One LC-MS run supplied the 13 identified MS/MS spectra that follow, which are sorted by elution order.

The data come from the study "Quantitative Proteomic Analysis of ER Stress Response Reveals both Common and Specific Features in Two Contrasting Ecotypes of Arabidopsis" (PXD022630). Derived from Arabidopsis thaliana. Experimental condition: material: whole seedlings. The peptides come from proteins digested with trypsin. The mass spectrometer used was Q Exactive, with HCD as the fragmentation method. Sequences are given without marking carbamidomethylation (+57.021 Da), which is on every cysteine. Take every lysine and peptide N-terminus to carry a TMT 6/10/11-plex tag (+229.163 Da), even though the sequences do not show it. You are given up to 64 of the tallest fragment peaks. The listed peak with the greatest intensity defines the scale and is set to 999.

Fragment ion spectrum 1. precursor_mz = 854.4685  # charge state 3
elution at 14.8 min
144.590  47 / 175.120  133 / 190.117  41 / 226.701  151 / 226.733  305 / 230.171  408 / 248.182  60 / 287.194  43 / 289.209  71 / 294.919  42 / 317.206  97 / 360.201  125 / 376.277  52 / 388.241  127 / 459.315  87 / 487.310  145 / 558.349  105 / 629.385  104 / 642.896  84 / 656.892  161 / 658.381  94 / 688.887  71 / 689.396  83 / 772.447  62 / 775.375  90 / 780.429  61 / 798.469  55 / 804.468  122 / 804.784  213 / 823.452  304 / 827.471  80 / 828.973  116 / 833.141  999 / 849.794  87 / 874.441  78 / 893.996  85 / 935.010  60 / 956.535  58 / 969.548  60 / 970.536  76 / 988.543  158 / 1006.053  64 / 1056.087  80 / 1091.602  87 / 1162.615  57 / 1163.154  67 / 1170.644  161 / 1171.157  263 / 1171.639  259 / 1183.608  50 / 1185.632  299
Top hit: SAVAAM[Oxidation]EGGKPTIVTNAEGQR
Certainty: 90%
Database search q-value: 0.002; Peptide ends: one end was not made by the enzyme
Matched peaks: y1 (175.12); y3 (360.20); y7 (775.38); y8 (874.44); y11 (1185.63); y14++ (828.97); b1 (317.21); b2 (388.24); b3 (487.31); b4 (558.35); b5 (629.39); b10++ (688.89); a1 (289.21); a3 (459.32); parent-CH4SO+++ (833.14); intact tag (230.17); b10++ isotope (689.40)

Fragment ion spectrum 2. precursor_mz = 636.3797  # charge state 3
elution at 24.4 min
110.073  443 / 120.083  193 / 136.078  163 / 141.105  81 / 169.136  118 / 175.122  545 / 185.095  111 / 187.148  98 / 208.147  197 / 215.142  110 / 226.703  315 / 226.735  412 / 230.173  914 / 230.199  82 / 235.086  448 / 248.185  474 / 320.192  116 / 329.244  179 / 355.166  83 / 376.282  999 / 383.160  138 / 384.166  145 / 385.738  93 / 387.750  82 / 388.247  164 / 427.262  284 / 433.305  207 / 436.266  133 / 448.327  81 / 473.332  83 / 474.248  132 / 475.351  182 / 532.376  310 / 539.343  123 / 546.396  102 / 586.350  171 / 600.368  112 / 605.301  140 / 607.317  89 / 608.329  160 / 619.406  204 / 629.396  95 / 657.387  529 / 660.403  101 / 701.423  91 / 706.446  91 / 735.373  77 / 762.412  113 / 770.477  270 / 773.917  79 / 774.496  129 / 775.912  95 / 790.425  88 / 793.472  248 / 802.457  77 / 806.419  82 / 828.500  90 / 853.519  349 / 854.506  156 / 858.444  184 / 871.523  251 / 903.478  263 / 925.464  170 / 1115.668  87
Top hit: SAPTALTIESSSGVK with an M+1 precursor
Certainty: 99%
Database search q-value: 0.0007
Matched peaks: y1 (376.28); y2 (475.35); y3 (532.38); y4 (619.41); y5 (706.45); y6 (793.47); b2 (388.25); b4 (586.35); b5 (657.39); b6 (770.48); b7 (871.52); b7-H2O (853.52); a5 (629.40); intact tag (230.17)

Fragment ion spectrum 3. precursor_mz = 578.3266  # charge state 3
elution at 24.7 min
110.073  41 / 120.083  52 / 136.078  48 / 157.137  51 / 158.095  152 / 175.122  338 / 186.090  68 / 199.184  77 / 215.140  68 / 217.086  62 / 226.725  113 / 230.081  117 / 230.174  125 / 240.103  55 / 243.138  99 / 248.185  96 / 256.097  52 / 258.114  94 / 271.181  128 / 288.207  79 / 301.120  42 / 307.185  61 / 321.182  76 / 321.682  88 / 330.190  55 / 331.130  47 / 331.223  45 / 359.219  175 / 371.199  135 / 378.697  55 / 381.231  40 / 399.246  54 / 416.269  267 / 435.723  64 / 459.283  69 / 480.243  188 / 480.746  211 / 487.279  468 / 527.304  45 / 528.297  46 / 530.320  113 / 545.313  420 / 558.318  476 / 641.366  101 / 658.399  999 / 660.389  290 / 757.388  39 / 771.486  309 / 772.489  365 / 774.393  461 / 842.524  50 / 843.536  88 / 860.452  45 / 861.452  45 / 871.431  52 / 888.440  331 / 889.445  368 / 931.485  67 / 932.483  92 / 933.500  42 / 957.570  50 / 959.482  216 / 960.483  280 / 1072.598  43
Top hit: EQATDNAILEQIR with an M+3 precursor
Certainty: 99%
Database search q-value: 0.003
Matched peaks: y1 (175.12); y2 (288.21); y3 (416.27); y4 (545.31); y5 (658.40); y6 (771.49); y7 (842.52); b1 (359.22); b2 (487.28); b3 (558.32); b5 (774.39); b6 (888.44); b7 (959.48); y1-NH3 (158.10); y2-NH3 (271.18); y3-NH3 (399.25); y4-H2O (527.30); a1 (331.22); a2 (459.28); a3 (530.32); a6 (860.45); a7 (931.49); internal NA (186.09); internal LE-CO (215.14); internal TD (217.09); internal DN (230.08); internal EQ-H2O (240.10); internal LE (243.14); internal EQ (258.11); internal DNA (301.12); internal TDN (331.13); internal LEQ (371.20); intact tag (230.17); y6 isotope (772.49); y7 isotope (843.54); a6 isotope (861.45); b6 isotope (889.45); a7 isotope (932.48); a7 2nd isotope (933.50); b7 isotope (960.48)

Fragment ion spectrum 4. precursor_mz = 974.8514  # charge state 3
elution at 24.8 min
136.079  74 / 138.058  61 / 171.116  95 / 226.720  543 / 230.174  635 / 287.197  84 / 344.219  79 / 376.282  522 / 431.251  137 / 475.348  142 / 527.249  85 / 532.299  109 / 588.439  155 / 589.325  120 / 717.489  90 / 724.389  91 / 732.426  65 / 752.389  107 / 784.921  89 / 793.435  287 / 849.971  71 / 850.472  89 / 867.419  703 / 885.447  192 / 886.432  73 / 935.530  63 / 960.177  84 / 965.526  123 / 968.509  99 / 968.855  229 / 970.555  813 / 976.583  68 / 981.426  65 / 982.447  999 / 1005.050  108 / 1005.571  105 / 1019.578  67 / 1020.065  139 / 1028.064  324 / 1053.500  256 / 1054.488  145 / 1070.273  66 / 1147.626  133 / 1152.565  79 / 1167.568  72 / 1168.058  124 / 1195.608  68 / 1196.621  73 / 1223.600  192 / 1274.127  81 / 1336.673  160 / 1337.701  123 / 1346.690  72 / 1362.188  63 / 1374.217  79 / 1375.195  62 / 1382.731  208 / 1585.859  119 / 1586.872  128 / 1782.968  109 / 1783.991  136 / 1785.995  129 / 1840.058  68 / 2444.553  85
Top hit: GGSTGYDN[Deamidated]AVALPAGGRGDEEELVK with an M+1 precursor
Certainty: 90%
Organism: Arabidopsis thaliana
Matched peaks: y1 (376.28); y2 (475.35); y3 (588.44); y4 (717.49); y8 (1147.63); y13 (1585.86); y13++ (793.44); y14++ (849.97); y17++ (970.56); y18++ (1028.06); y21++ (1195.61); b1 (287.20); b2 (344.22); b3 (431.25); b4 (532.30); b5 (589.33); b6 (752.39); b7 (867.42); b8 (982.45); b9 (1053.50); b10 (1152.57); b11 (1223.60); b12 (1336.67); b22++ (1167.57); y13-NH3++ (784.92); a6 (724.39); parent-H2O+++ (968.51); parent-NH3+++ (968.86); internal AV (171.12); immonium Y (136.08); intact tag (230.17); y14++ isotope (850.47); b9 isotope (1054.49); b22++ isotope (1168.06); y13 isotope (1586.87)

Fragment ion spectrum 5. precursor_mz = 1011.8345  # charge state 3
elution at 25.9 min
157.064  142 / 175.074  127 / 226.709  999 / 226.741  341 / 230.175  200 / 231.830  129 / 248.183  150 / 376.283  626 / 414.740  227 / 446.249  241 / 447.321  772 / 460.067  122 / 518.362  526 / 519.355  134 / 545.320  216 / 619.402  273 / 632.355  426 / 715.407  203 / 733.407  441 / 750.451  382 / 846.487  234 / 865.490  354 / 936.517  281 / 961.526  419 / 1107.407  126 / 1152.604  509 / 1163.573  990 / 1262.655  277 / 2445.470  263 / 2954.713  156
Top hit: TDVSTLDSDVSSSSN[Deamidated]GVSEADMTAAK
Certainty: 85%
Matched peaks: y1 (376.28); y2 (447.32); y3 (518.36); y4 (619.40); y5 (750.45); y6 (865.49); y7 (936.52); y9 (1152.60); b2 (446.25); b3 (545.32); b4 (632.36); b5 (733.41); b6 (846.49); b7 (961.53); b9 (1163.57); b10 (1262.66); b5-H2O (715.41); internal SS-H2O (157.06); internal SS (175.07); intact tag (230.18)

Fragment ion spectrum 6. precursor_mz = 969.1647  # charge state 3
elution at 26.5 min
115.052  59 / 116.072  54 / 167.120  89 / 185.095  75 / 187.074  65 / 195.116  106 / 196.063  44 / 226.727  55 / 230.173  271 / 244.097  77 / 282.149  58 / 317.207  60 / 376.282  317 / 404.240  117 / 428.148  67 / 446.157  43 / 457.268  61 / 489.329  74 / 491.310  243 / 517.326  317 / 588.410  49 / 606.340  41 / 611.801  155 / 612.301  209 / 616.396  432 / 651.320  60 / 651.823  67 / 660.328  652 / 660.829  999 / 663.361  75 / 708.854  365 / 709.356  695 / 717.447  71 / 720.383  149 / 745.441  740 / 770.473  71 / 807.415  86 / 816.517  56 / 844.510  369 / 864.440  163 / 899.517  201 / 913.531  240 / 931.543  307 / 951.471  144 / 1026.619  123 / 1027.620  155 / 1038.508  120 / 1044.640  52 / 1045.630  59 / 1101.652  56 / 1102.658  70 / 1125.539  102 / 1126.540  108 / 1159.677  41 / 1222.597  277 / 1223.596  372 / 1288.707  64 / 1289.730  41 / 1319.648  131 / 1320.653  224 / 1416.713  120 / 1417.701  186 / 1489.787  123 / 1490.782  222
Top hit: SSLVEVSIGGESDPPPSSSGSGGDDK
Certainty: 99%
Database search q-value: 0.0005; Peptide ends: one end was not made by the enzyme
Matched peaks: y1 (376.28); y2 (491.31); y3 (606.34); y4 (663.36); y5 (720.38); y6 (807.42); y7 (864.44); y8 (951.47); y9 (1038.51); y10 (1125.54); y11 (1222.60); y11++ (611.80); y12 (1319.65); y12++ (660.33); y13 (1416.71); y13++ (708.85); b1 (317.21); b2 (404.24); b3 (517.33); b4 (616.40); b5 (745.44); b6 (844.51); b7 (931.54); b8 (1044.64); b9 (1101.65); b13 (1489.79); y12-H2O++ (651.32); b7-H2O (913.53); b8-H2O (1026.62); a3 (489.33); a5 (717.45); a6 (816.52); internal GG (115.05); internal PP-CO (167.12); internal PS (185.10); internal GE (187.07); internal PP (195.12); internal GGE (244.10); internal PPS (282.15); intact tag (230.17); y11++ isotope (612.30); y12-H2O++ isotope (651.82); y12++ isotope (660.83); b8-H2O isotope (1027.62); b8 isotope (1045.63); b9 isotope (1102.66); y10 isotope (1126.54); y11 isotope (1223.60); y13 isotope (1417.70)

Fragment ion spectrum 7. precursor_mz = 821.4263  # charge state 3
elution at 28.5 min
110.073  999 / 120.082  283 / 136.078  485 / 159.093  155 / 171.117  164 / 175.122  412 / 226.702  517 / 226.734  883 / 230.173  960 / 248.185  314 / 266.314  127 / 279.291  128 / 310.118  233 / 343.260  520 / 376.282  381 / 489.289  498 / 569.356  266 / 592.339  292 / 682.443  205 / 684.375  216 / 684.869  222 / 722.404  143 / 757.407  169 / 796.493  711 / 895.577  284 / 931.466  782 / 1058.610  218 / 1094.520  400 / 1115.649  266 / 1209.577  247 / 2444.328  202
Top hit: LPELNVYGHDYPTEDGSAVR with an M+1 precursor
Certainty: 99%
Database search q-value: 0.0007
Matched peaks: y1 (175.12); y5 (489.29); y9 (931.47); y10 (1094.52); y11 (1209.58); b1 (343.26); b3 (569.36); b4 (682.44); b5 (796.49); b6 (895.58); b7 (1058.61); b8 (1115.65); b10++ (684.38); b11-NH3++ (757.41); internal AV (171.12); internal GHD (310.12); immonium H (110.07); immonium Y (136.08); intact tag (230.17); b10++ isotope (684.87)

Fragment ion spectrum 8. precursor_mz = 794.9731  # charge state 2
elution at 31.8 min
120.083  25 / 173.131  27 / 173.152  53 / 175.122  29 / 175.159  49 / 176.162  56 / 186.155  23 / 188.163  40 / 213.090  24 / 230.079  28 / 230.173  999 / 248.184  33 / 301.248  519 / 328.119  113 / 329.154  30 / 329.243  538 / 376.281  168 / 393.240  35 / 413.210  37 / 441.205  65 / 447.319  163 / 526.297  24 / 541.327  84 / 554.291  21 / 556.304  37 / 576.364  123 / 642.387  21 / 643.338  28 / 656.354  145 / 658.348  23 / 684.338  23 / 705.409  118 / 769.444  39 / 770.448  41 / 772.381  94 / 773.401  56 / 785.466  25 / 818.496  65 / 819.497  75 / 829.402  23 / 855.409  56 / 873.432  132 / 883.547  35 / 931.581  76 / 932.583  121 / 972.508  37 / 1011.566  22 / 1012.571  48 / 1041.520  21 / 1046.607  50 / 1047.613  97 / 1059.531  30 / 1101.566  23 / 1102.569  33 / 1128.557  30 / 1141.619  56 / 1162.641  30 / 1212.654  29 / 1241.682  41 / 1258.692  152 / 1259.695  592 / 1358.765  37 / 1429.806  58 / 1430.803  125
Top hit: VPDDLLEEAK with an M+2 precursor
Certainty: 99%
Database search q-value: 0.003; Organism: Arabidopsis thaliana
Matched peaks: y1 (376.28); y2 (447.32); y3 (576.36); y4 (705.41); y5 (818.50); y6 (931.58); y7 (1046.61); y9 (1258.69); b1 (329.24); b3 (541.33); b4 (656.35); b5 (769.44); b7 (1011.57); a1 (301.25); internal PDD (328.12); internal PDDL (441.21); internal PDDLL (554.29); intact tag (230.17); b5 isotope (770.45); y5 isotope (819.50); y6 isotope (932.58); b7 isotope (1012.57); y7 isotope (1047.61); y9 isotope (1259.70)

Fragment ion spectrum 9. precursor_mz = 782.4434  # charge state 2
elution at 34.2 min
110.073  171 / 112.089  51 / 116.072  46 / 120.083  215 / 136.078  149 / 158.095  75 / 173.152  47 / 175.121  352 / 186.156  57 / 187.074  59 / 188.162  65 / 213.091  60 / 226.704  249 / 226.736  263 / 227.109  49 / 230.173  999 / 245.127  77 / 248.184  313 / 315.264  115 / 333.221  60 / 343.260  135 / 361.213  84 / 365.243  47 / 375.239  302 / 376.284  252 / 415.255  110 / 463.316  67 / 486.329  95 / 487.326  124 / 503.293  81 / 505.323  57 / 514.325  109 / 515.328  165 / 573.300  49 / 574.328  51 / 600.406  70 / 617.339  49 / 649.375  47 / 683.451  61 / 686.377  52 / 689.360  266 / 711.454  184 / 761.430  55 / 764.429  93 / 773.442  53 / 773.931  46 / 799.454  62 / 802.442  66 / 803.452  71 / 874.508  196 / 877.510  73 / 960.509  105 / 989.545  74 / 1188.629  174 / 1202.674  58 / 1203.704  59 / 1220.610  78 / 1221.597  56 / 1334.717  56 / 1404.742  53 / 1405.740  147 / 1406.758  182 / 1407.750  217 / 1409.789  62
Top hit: LCADLTGLDLSR with an M+1 precursor
Certainty: 99%
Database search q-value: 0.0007
Matched peaks: y1 (175.12); y3 (375.24); y7 (761.43); y8 (874.51); y9 (989.55); y11 (1220.61); b1 (343.26); b2 (503.29); b3 (574.33); b4 (689.36); b5 (802.44); b7 (960.51); b9 (1188.63); y1-NH3 (158.10); y2-NH3 (245.13); a1 (315.26); immonium R-NH3 (112.09); intact tag (230.17); b5 isotope (803.45); y11 isotope (1221.60)

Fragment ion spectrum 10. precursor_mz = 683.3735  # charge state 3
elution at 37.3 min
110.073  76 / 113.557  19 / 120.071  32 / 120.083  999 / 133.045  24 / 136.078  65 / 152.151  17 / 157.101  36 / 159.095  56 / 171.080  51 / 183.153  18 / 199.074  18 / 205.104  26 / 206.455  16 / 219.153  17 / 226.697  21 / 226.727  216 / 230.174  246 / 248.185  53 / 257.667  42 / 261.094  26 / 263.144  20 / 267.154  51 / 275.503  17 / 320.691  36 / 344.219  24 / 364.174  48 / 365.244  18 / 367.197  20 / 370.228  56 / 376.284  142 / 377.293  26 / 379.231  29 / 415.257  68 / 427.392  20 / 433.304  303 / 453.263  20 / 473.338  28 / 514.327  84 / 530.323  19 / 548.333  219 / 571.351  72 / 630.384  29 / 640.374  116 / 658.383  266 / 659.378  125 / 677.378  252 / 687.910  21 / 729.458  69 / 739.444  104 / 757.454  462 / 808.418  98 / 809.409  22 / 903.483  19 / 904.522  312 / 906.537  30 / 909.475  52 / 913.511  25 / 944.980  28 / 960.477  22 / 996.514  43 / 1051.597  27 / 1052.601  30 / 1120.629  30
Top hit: NAVGSVFFSTMEDGK with an M+1 precursor
Certainty: 99%
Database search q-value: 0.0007; Organism: Arabidopsis thaliana
Matched peaks: y1 (376.28); y2 (433.30); y3 (548.33); y4 (677.38); y5 (808.42); y6 (909.48); b1 (344.22); b2 (415.26); b3 (514.33); b4 (571.35); b5 (658.38); b6 (757.45); b7 (904.52); b8 (1051.60); y3-H2O (530.32); b5-H2O (640.37); b6-H2O (739.44); a5 (630.38); a6 (729.46); internal VG (157.10); internal ME (261.09); immonium F (120.08); intact tag (230.17); y1 isotope (377.29); b5 isotope (659.38); y5 isotope (809.41); b8 isotope (1052.60)

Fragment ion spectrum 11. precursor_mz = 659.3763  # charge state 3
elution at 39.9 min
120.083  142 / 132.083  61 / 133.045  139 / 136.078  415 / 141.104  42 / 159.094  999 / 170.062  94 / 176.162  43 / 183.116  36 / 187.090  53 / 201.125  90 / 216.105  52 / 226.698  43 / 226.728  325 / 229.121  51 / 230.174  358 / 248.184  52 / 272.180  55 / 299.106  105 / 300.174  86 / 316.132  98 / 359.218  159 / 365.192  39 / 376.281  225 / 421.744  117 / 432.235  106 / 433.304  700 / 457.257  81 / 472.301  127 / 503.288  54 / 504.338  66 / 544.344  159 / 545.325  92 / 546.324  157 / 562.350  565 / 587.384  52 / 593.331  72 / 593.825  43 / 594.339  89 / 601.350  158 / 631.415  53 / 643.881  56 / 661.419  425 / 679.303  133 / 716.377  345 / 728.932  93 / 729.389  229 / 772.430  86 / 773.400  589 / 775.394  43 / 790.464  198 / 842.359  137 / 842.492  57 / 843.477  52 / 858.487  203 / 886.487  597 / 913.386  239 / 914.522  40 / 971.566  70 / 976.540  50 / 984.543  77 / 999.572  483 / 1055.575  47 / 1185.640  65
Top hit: EIEN[Deamidated]GILWEVEGK with an M+1 precursor
Certainty: 90%
Matched peaks: y1 (376.28); y2 (433.30); y3 (562.35); y4 (661.42); y5 (790.46); y6 (976.54); y7++ (545.33); b1 (359.22); b2 (472.30); b3 (601.35); b4 (716.38); b5 (773.40); b6 (886.49); b7 (999.57); y3-H2O (544.34); a6 (858.49); a7 (971.57); internal EV-CO (201.13); internal EV (229.12); internal LW-CO (272.18); internal LW (300.17); internal WE (316.13); immonium W (159.09); intact tag (230.17)

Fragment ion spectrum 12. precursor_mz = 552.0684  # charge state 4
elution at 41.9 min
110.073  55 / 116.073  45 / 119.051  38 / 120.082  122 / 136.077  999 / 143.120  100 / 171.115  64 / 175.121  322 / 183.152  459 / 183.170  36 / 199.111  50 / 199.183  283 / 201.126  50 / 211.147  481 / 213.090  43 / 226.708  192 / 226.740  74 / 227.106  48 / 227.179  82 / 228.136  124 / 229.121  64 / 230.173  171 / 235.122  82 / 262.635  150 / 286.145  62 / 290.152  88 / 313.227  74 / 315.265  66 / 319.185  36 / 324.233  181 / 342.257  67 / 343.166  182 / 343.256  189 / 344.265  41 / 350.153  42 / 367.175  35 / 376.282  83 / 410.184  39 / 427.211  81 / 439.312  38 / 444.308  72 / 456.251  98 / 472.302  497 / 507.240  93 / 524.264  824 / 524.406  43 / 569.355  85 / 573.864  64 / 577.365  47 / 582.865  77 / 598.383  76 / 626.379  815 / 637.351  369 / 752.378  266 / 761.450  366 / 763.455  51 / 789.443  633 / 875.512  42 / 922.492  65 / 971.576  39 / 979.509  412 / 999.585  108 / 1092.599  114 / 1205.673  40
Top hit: LEPGYPLIIGGIDIPHDR with an M+1 precursor
Certainty: 99%
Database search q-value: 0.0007
Matched peaks: y1 (175.12); y2 (290.15); y3 (427.21); y4 (524.26); y4++ (262.64); y5 (637.35); y6 (752.38); y8 (922.49); y9 (979.51); y10 (1092.60); y11 (1205.67); b1 (343.26); b2 (472.30); b3 (569.36); b4 (626.38); b5 (789.44); b7 (999.59); y3-NH3 (410.18); y4-NH3 (507.24); a1 (315.27); a2 (444.31); a4 (598.38); a5 (761.45); a7 (971.58); internal IG-CO (143.12); internal IG (171.12); internal PL-CO (183.15); internal EP-CO (199.11); internal LI-CO (199.18); internal ID-CO (201.13); internal PL (211.15); internal EP (227.11); internal LI (227.18); internal IGG (228.14); internal ID (229.12); internal PH (235.12); internal GID (286.15); internal PLI (324.23); internal GGID (343.17); internal PHD (350.15); immonium H (110.07); immonium Y (136.08); intact tag (230.17); b1 isotope (344.27)

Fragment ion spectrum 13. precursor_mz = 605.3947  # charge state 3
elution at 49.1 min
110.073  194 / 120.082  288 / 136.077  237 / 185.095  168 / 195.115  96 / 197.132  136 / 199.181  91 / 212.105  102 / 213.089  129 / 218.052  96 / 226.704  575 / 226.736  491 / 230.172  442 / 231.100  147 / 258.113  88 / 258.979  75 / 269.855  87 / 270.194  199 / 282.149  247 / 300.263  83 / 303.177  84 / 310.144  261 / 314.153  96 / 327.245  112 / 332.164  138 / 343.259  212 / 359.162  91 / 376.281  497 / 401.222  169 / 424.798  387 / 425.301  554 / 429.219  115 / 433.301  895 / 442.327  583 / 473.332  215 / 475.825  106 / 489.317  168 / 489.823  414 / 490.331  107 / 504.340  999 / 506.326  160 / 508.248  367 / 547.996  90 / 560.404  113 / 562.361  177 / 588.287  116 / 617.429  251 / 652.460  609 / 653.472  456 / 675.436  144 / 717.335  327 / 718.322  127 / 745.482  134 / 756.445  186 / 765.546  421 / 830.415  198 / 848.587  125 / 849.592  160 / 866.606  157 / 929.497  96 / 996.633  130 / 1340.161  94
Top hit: LVPLLTEAGAIAGK with an M+3 precursor
Certainty: 99%
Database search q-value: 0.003; Organism: Arabidopsis thaliana
Matched peaks: y1 (376.28); y2 (433.30); y3 (504.34); y4 (617.43); y6 (745.48); b1 (343.26); b2 (442.33); b4 (652.46); b5 (765.55); b6 (866.61); b6-H2O (848.59); internal EAG (258.11); internal TEAG (359.16); intact tag (230.17); b4 isotope (653.47); b6-H2O isotope (849.59)